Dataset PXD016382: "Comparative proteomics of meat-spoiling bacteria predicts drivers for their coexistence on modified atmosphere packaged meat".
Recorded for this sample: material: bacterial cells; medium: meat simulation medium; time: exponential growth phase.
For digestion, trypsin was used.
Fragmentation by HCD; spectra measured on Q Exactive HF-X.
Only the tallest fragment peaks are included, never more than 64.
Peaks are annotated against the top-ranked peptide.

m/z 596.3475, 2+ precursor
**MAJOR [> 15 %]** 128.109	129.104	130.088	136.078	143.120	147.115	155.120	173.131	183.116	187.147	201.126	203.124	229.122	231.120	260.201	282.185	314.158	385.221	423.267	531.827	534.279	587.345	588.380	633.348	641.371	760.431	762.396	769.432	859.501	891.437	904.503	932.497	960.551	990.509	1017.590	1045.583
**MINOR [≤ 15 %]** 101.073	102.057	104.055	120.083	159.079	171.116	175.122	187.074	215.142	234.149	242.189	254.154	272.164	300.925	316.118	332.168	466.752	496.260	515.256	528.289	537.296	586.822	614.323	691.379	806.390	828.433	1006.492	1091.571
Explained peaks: 147.115 y1 +K, 260.201 y2 +L, 423.267 y3 +Y, 531.827 y8²⁺, 528.289 b4, 641.371 b5 +L, 769.432 b6 +Q, 385.221 b6²⁺, 932.497 b7 +Y, 466.752 b7²⁺, 1045.583 b8 +L, 129.104 y1-H2O, 130.088 y1-NH3, 242.189 y2-H2O, 102.057 a1, 904.503 a7, 1017.590 a8, 587.345 parent-H2O²⁺, 101.073 Imm-Q, 136.078 Imm-Y
Plausible peptides:
1) ERELLQYLK (very strong)
Mods: none; Molecular formula: C54H90N14O16; Calculated mass: 1190.6659 Da; Matched intensity: 41%; Bonds covered: 6 of 8; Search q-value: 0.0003; Precursor neutral mass: 1190.680 Da
Likely interfering peptide: VMTVGDTQLVK/2 at m/z 595.83, with 231.120 b2, 332.168 b3, 588.380 y5, 760.431 y7, 859.501 y8, 960.551 y9